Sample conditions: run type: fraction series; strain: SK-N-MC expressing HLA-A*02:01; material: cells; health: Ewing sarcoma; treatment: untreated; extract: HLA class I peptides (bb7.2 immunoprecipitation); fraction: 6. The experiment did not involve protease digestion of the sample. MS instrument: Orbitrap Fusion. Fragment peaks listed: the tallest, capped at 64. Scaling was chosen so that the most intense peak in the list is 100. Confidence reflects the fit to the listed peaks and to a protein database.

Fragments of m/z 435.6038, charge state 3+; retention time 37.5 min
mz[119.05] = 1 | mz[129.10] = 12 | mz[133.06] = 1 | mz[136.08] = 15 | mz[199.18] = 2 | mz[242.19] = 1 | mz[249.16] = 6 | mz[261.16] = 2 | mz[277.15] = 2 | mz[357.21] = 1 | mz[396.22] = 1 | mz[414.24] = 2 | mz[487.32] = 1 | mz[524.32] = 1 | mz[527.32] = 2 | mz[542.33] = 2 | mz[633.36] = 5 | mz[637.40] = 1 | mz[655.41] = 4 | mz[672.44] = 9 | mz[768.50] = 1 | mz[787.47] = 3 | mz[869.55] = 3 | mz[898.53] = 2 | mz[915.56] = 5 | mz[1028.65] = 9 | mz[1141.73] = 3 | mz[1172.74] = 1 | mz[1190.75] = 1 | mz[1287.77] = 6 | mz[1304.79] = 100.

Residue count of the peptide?
11 residues long.

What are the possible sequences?
* YLIKDGKLIKN [99%]

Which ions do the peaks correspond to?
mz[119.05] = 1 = unassigned | mz[129.10] = 12 = unassigned | mz[133.06] = 1 = y_1 | mz[136.08] = 15 = imm Y | mz[199.18] = 2 = unassigned | mz[242.19] = 1 = unassigned | mz[249.16] = 6 = a_2 | mz[261.16] = 2 = y_2 | mz[277.15] = 2 = b_2 | mz[357.21] = 1 = y_3-NH3 | mz[396.22] = 1 = unassigned | mz[414.24] = 2 = internal IKDG | mz[487.32] = 1 = y_4 | mz[524.32] = 1 = unassigned | mz[527.32] = 2 = unassigned | mz[542.33] = 2 = unassigned | mz[633.36] = 5 = b_5 | mz[637.40] = 1 = unassigned | mz[655.41] = 4 = y_6-NH3 | mz[672.44] = 9 = y_6 | mz[768.50] = 1 = unassigned | mz[787.47] = 3 = y_7 | mz[869.55] = 3 = unassigned | mz[898.53] = 2 = y_8-NH3 | mz[915.56] = 5 = y_8 | mz[1028.65] = 9 = y_9 | mz[1141.73] = 3 = y_10 | mz[1172.74] = 1 = b_10 | mz[1190.75] = 1 = unassigned | mz[1287.77] = 6 = unassigned | mz[1304.79] = 100 = precursor.

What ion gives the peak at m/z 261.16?
m/z 261.16 is due to y_2, that is, the last 2 residues (KN), charge 1+.

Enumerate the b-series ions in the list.
b2, b5 and b10.

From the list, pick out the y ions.
y1, y2, y4, y6, y7, y8, y9 and y10.

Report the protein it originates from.
Large ribosomal subunit protein uL3 (RPL3, P39023), residues 291 to 301.